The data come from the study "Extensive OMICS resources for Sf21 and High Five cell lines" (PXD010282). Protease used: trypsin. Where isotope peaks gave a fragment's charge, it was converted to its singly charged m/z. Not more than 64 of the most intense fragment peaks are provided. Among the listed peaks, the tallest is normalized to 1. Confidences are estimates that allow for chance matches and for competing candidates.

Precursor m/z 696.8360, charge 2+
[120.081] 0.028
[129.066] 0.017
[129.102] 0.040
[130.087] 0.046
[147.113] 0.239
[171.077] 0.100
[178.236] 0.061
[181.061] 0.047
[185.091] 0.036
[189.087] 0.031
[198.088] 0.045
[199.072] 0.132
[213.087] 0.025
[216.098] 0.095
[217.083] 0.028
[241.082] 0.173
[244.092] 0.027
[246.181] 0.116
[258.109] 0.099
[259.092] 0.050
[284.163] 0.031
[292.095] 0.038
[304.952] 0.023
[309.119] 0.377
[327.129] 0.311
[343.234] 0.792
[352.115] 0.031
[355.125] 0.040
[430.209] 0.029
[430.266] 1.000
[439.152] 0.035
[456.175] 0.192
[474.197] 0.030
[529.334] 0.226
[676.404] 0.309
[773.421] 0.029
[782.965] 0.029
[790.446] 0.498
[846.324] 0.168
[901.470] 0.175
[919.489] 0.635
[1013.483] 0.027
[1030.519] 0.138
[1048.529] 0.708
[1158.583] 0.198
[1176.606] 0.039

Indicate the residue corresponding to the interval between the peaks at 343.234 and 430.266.
Spacing 87.032 -> serine (S), residue mass 87.032.

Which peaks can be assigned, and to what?
y1 at 147.113; y2 at 246.181; y3 at 343.234; y4 at 430.266; y5 at 529.334; y6 at 676.404; y7 at 790.446; y8 at 919.489; y9 at 1048.529; b2 at 217.083; y1-H2O at 129.102; y1-NH3 at 130.087; y7-NH3 at 773.421; y8-H2O at 901.470; y9-H2O at 1030.519; y10-H2O at 1158.583; b2-H2O at 199.072; b3-H2O at 327.129; b4-H2O at 456.175; b7-H2O at 846.324; a2 at 189.087; int SP at 185.091; int SQ-H2O at 198.088; int SQ at 216.098; int EE-H2O at 241.082; int EN at 244.092; int QE at 258.109; int EE at 259.092; int VSP at 284.163; Imm-F at 120.081

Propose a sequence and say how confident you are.
ESQEENFVSPVK
Assignment confidence: 99%
Other possibilities: n/a

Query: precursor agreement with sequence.
Against the calculated m/z of 696.8357, the error is +0.4 ppm.

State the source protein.
Polynucleotide 5'-hydroxyl-kinase NOL9 (LOC113503356, A0A7E5WK28, Trichoplusia ni), residues 369 to 380.